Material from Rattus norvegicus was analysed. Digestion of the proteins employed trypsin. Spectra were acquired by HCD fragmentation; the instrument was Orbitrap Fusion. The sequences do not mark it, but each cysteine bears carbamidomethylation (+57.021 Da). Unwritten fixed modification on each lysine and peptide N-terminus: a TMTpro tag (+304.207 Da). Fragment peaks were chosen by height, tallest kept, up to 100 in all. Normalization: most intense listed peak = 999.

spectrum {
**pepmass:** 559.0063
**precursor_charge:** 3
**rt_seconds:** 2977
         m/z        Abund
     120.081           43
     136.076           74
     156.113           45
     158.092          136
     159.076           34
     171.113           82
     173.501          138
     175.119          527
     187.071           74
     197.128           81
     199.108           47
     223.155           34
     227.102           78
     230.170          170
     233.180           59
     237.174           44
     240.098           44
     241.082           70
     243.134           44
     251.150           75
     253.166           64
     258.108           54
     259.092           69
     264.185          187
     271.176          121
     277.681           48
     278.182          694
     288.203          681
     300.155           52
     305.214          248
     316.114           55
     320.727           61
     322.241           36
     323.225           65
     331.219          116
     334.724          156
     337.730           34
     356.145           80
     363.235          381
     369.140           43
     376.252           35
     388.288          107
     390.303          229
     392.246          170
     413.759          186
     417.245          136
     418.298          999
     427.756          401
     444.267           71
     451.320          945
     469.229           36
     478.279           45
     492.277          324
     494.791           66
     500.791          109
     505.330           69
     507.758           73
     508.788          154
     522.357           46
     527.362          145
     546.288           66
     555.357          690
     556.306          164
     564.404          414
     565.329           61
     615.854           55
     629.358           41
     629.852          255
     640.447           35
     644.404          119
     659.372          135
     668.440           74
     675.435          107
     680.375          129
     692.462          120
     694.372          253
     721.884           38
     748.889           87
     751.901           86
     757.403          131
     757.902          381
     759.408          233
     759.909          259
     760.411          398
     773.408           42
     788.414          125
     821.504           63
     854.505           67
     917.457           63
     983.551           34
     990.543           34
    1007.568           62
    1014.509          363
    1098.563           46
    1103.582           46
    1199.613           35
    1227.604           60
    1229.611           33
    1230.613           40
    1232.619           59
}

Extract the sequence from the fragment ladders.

Precursor m/z 559.0063 at 3+ works out to 1673.997 Da neutral mass.

Series: y; read from: C-terminus; start: water plus a proton (19.018):
y1 451.320: +432.302 = K(+304.21)
y2 564.404: +113.084 = L/I
y3 692.462: +128.058 = Q
y4 821.504: +129.042 = E
y(n) 1007.568: +186.064 = possibly W, or A + D, or E + G (order not shown)
From the last y ion up to MH+: 667.44 = an unassigned stretch

b ions in order from the N-terminus, measured from a proton (1.007):
b1 418.298: +417.291 = L/I with the terminal +304.21
b2 555.357: +137.059 = H
b3 668.440: +113.083 = L/I
b(n) 854.505: +186.065 = possibly W, or A + D, or E + G (order not shown)
b(n) 983.551: +129.046 = E
Between the last b ion and the whole peptide (MH+ - H2O): 673.44 = an unassigned stretch

Sequence with mass gaps: LHL[gap 186.065]EQLK. Mass does not tell L from I, so L stands for either.

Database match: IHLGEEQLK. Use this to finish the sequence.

186.065 = GE (calculated 186.064)
Peptide mass: 1673.996 Da (calculated).

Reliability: confident
Peaks accounted for: 159.076 -> internal-GE-CO, 171.113 -> internal-LG, 187.071 -> internal-GE, 223.155 -> internal-HL-CO, 240.098 -> internal-EQ-H2O, 241.082 -> internal-EE-H2O, 251.150 -> internal-HL, 258.108 -> internal-EQ, 259.092 -> internal-EE, 278.182 -> b_2++, 300.155 -> internal-LGE, 305.214 -> tag ion, 316.114 -> internal-GEE, 334.724 -> b_3++, 363.235 -> b_4++, 390.303 -> a_1+, 418.298 -> b_1+, 427.756 -> b_5++, 451.320 -> y_1+, 492.277 -> b_6++, 527.362 -> a_2+, 555.357 -> b_2+, 556.306 -> b_7++, 564.404 -> y_2+, 629.358 -> y_8++, 640.447 -> a_3+, 668.440 -> b_3+, 675.435 -> y_3-NH3+, 692.462 -> y_3+, 821.504 -> y_4+, 854.505 -> b_5+, 983.551 -> b_6+, 990.543 -> y_6-NH3+, 1007.568 -> y_6+
Likely co-fragmented peptide: SLRPEEIEELR [z=3] - 175.119 -> y_1+, 288.203 -> y_2+, 417.245 -> y_3+, 505.330 -> b_2+, 546.288 -> y_4+, 659.372 -> y_5+, 788.414 -> y_6+, 917.457 -> y_7+, 1014.509 -> y_8+